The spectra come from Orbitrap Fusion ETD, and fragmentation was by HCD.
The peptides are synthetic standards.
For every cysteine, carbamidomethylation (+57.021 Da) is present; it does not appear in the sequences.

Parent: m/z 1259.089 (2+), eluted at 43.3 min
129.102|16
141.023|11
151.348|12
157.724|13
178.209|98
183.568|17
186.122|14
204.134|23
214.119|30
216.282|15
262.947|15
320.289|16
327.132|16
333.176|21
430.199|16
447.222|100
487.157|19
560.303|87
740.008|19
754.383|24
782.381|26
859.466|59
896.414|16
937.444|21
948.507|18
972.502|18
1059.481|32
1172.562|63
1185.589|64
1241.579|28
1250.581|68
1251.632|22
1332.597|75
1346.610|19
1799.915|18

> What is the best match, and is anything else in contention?
* NVSSLSGHNYLCPNDWLLNEGK, 0.99

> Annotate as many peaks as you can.
ion	m/z
y1-H2O	129.102
a2	186.122
y2	204.134
b2	214.119
int. PND	327.132
y3	333.176
y4	447.222
int. CPND	487.157
y5	560.303
a8	754.383
b8	782.381
y7	859.466
b9	896.414
b10	1059.481
b11	1172.562
y10	1185.589
precursor-NH3++	1250.581
b12	1332.597